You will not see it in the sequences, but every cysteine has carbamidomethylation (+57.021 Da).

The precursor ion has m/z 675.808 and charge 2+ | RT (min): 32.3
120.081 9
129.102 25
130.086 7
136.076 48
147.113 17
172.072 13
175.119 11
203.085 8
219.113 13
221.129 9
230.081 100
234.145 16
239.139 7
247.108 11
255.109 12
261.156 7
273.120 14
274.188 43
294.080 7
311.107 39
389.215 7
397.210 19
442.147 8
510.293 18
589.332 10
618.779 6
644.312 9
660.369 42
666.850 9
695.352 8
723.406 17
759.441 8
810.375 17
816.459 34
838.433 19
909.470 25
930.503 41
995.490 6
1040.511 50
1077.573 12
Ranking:
- YM[+15.9949]MADGGVLYSK (99%)
Elemental formula: C59H91N13O19S2 | Calculated mass: 1349.5996 Da | Explained intensity: 41% | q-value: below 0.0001
Fragment ions:
mz,ion
147.11,y1+ +K
234.15,y2+ +S
397.21,y3+ +Y
510.29,y4+ +L
723.41,y7+ +GGV
838.43,y8+ +D
909.47,y9+ +A
1040.51,y10+ +M
311.11,b2+ +YM[+15.9949]
442.15,b3+ +M
129.10,y1-H2O+
130.09,y1-NH3+
247.11,b2-CH4SO+
136.08,imm(Y)

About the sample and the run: Material from Prevotella intermedia ATCC 25611 = DSM 20706 was analysed. Sample conditions: strain: ATCC 25611. The enzyme used for digestion was trypsin. The peptides were measured on Orbitrap Fusion Lumos.